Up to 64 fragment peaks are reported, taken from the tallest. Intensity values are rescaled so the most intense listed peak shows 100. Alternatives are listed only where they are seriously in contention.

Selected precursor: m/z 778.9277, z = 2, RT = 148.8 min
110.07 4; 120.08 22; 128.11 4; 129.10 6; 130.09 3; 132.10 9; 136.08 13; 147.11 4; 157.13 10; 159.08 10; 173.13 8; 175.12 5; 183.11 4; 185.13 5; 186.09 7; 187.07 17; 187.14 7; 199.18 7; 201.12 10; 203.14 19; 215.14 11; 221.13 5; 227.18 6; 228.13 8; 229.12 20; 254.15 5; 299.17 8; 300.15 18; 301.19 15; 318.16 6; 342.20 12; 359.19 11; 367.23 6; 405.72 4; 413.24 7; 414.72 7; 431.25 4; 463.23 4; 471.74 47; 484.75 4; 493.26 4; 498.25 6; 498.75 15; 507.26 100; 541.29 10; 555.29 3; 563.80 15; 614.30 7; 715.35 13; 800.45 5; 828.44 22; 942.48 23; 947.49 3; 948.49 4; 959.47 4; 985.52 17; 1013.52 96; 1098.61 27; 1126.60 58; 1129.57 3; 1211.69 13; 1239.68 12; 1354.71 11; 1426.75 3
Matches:
#1 AMRPSATLNAIIDAI (0.99)
Modified residues: none
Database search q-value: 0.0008
Ion assignments:
110.07 4 <?>; 120.08 22 <?>; 128.11 4 <?>; 129.10 6 <?>; 130.09 3 <?>; 132.10 9 <y1>; 136.08 13 <?>; 147.11 4 <?>; 157.13 10 <?>; 159.08 10 <int. SA>; 173.13 8 <?>; 175.12 5 <?>; 183.11 4 <?>; 185.13 5 <y2-18>; 186.09 7 <int. NA>; 187.07 17 <int. DA>; 187.14 7 <int. TL-28>; 199.18 7 <int. II-28>; 201.12 10 <int. ID-28>; 203.14 19 <y2>; 215.14 11 <int. TL>; 221.13 5 <?>; 227.18 6 <int. II>; 228.13 8 <int. LN>; 229.12 20 <int. ID>; 254.15 5 <?>; 299.17 8 <int. LNA>; 300.15 18 <y3-18>; 301.19 15 <?>; 318.16 6 <y3>; 342.20 12 <int. IID>; 359.19 11 <b3>; 367.23 6 <?>; 405.72 4 <b8-18^2>; 413.24 7 <y4-18>; 414.72 7 <b8^2>; 431.25 4 <y4>; 463.23 4 <b9-17^2>; 471.74 47 <b9^2>; 484.75 4 <?>; 493.26 4 <?>; 498.25 6 <b10-18^2>; 498.75 15 <b10-17^2>; 507.26 100 <b10^2>; 541.29 10 <?>; 555.29 3 <b11-17^2>; 563.80 15 <b11^2>; 614.30 7 <b6>; 715.35 13 <b7>; 800.45 5 <a8>; 828.44 22 <b8>; 942.48 23 <b9>; 947.49 3 <?>; 948.49 4 <?>; 959.47 4 <?>; 985.52 17 <a10>; 1013.52 96 <b10>; 1098.61 27 <a11>; 1126.60 58 <b11>; 1129.57 3 <?>; 1211.69 13 <a12>; 1239.68 12 <b12>; 1354.71 11 <b13>; 1426.75 3 <?>

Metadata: Experimental condition: organism: microbial mat metagenome (Epsilon- and Gammaproteobacteria); material: filamentous microbial biofilm; setting: shallow-water marine gas vent, about 3 m depth; extract: total protein, Laemmli buffer and urea, in-gel trypsin digest; method: label-free nanoLC-MS/MS, C18, Q Exactive HF, data-dependent acquisition. The enzyme used for digestion was trypsin.